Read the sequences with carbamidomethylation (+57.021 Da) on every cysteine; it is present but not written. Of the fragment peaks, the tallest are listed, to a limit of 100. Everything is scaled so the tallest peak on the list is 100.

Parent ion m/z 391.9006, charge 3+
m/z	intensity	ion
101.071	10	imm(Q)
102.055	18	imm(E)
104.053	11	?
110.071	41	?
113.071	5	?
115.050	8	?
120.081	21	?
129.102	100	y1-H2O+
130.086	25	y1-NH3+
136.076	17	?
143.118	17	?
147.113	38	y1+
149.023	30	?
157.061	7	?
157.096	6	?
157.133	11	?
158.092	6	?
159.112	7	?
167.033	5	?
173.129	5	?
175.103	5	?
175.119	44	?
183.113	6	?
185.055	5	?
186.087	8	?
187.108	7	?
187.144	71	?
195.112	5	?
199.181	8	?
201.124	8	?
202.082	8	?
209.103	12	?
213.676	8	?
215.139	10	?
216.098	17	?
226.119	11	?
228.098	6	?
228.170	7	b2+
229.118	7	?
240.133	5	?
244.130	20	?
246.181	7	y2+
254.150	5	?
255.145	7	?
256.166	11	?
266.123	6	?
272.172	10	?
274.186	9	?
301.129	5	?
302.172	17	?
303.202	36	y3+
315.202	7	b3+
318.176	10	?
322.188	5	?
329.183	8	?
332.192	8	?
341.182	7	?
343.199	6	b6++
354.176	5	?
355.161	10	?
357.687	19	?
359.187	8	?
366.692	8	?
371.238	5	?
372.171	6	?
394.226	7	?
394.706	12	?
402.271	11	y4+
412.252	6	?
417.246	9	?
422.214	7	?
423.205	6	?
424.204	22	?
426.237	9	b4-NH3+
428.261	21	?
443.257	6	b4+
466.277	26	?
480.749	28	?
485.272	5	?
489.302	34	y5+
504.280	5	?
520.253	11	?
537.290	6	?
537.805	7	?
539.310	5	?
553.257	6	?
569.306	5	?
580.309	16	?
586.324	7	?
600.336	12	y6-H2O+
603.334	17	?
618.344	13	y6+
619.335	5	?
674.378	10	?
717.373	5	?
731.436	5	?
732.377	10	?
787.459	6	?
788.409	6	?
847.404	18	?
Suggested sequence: VKSQLESVGVK
Certainty: 0.99
Modified residues: none
Chemical formula: C51H92N14O17
Calculated monoisotopic mass: 1172.6765 Da
Precursor error: +3.0 ppm
Matched intensity: 26%
Backbone bonds with an ion: 9 of 10
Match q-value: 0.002
From protein: NodB homology domain-containing protein (DPMN_078221, A0A9D3YQQ3)
Protein positions: 175-185

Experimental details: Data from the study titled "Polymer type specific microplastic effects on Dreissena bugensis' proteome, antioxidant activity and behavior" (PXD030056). The specimen is from Dreissena rostriformis bugensis. The sample: material: digestive gland. Digestion: trypsin. What were the spectra measured on? Q Exactive HF-X.